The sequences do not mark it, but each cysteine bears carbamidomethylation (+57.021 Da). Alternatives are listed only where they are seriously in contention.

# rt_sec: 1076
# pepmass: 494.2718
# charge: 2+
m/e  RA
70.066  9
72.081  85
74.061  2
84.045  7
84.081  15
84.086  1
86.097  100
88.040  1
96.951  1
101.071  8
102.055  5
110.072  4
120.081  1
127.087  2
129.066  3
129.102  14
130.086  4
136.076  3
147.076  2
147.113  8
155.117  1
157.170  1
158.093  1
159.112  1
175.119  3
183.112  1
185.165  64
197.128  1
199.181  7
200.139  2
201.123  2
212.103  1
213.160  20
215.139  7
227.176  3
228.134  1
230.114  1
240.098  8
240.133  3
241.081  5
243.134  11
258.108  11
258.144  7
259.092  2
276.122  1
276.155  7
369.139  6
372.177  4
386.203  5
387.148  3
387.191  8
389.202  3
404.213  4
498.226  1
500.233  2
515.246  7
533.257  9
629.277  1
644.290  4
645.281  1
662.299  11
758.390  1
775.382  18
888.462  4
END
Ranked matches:
1) VLLEEQEK: firm
Formula: C43H74N10O16
Calculated monoisotopic mass: 986.5284 Da
Error: +0.6 ppm
Backbone bonds with an ion: 7 of 7
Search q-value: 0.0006
Observed mass: 986.529 Da
Residues whose order the peaks leave open: none
Identified fragments: 72.081 (imm. V) | 84.045 (imm. E-H2O) | 84.081 (imm. K-NH3) | 86.097 (imm. L/I) | 101.071 (imm. Q) | 102.055 (imm. E) | 129.102 (y1-H2O) | 130.086 (y1-NH3) | 147.113 (y1) | 185.165 (a2) | 199.181 (LL-CO internal) | 213.160 (b2) | 215.139 (LE-CO internal) | 227.176 (LL internal) | 230.114 (EQ-CO internal) | 240.098 (EQ-H2O internal) | 241.081 (EE-H2O internal) | 243.134 (LE internal) | 258.108 (EQ internal) | 258.144 (y2-H2O) | 259.092 (EE internal) | 276.155 (y2) | 369.139 (EEQ-H2O internal) | 372.177 (LEE internal) | 386.203 (y3-H2O) | 387.148 (EEQ internal) | 387.191 (y3-NH3) | 404.213 (y3) | 500.233 (LEEQ internal) | 515.246 (y4-H2O) | 533.257 (y4) | 644.290 (y5-H2O) | 662.299 (y5) | 775.382 (y6) | 888.462 (y7)

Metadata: Digest: trypsin. The fragmentation method was HCD.